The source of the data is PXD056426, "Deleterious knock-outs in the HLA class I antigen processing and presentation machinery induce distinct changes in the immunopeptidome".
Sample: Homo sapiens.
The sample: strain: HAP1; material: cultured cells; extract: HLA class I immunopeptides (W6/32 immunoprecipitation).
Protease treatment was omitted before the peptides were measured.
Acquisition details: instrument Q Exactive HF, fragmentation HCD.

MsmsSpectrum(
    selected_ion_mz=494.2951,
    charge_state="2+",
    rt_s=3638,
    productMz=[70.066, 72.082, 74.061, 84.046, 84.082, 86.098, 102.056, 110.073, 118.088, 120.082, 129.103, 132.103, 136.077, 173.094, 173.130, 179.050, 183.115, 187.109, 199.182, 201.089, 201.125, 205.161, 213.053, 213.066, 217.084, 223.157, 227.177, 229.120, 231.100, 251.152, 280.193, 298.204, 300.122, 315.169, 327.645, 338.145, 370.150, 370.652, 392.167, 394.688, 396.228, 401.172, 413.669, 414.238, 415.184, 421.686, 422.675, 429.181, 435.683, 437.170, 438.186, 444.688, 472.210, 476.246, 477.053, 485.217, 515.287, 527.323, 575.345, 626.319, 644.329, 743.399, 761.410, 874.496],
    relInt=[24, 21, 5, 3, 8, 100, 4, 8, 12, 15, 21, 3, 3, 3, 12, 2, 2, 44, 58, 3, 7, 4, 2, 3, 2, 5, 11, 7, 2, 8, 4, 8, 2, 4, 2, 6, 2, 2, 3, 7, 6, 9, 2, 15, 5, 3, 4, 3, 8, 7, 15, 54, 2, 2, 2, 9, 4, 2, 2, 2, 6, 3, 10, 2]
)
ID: LLGEKVTEV
Confidence: 0.98
Also possible: -
Modified residues: none
Chemical formula: C44H78N10O15
Theoretical neutral mass: 986.5648 Da
Error: +11.0 ppm
Bonds covered: 4 of 8
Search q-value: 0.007
From protein: Protein TANC2 (TANC2, Q9HCD6)
Position in protein: 97-105
Species: Homo sapiens
Neutral mass: 986.576 Da
Labelled peaks:
  72.082 imm V
  74.061 imm T
  84.046 imm E-H2O
  84.082 imm K-NH3
  86.098 imm L/I
  102.056 imm E
  118.088 y1
  199.182 a2
  227.177 b2
  229.120 y2-H2O
  315.169 internal-GEK
  414.238 internal-GEKV
  575.345 y5
  743.399 y7-H2O
  761.410 y7
  874.496 y8